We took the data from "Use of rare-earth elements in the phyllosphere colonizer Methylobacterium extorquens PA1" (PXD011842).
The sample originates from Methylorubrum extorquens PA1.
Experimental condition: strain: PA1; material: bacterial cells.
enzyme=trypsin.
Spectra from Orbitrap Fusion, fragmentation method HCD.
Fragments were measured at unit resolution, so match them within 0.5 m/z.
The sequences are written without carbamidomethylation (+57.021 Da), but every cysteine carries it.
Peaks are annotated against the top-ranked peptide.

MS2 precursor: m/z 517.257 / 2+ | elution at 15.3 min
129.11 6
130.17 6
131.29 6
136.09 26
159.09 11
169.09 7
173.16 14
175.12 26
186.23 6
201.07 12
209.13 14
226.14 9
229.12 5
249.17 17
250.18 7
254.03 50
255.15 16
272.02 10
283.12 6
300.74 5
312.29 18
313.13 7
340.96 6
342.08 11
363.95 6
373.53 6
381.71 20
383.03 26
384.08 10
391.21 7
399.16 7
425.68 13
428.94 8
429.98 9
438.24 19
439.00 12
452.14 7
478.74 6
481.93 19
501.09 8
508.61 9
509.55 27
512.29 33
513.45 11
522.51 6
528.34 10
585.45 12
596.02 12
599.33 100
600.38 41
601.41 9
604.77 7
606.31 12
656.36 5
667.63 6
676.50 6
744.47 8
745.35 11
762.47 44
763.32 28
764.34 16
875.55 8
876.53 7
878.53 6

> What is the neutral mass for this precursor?
1032.499 Da, which is the difference m/z − 1.00728 multiplied by 2.

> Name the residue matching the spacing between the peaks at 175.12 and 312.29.
That is a gap of 137.17, so it matches histidine (H) (residue mass 137.06).

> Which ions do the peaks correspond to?
immonium Y at 136.09, b2+ at 159.09, y1+ at 175.12, b3-H2O+ at 254.03, b3+ at 272.02, y2+ at 312.29, y6++ at 381.71, y3+ at 383.03, y7++ at 438.24, y8++ at 481.93, p-H2O++ at 508.61, y4+ at 512.29, y4+ 13C at 513.45, y5+ at 599.33, y5+ 13C at 600.38, y6-H2O+ at 744.47, y6-NH3+ at 745.35, y6+ at 762.47, y6+ 13C at 763.32, y7+ at 875.55

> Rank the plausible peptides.
ASLYSEAHR (prob. 99%)

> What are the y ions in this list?
y1, y2, y3, y4, y5, y6, y7 and y8.

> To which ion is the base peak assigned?
m/z 599.33: y5+, the last 5 residues (SEAHR), charge 1+.

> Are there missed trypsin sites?
None present.